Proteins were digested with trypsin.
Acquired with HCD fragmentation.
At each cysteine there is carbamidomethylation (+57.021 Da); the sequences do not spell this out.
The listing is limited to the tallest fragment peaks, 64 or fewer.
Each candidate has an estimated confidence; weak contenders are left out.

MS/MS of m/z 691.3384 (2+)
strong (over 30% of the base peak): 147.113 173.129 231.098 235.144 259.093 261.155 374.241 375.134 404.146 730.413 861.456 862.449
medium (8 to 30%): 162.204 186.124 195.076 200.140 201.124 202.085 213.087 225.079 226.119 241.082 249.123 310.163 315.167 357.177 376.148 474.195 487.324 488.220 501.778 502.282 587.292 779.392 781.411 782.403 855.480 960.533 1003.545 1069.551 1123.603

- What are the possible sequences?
  #1 EEYVMNEIINK [almost certain, 99%]

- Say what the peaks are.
  y1+	147.113
a2+	231.098
b2-H2O+	241.082
b2+	259.093
y2+	261.155
internal-NEI	357.177
y3+	374.241
internal-MNE	375.134
b3-H2O+	404.146
y4+	487.324
internal-MNEI	488.220
y6+	730.413
y7+	861.456
y8+	960.533
y9+	1123.603

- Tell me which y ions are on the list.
  y1, y2, y3, y4, y6, y7, y8 and y9.

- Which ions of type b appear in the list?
  b2.

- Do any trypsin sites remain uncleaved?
  None present.

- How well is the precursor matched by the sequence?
  That is an error of +2.0 ppm, since the calculated m/z is 691.3370.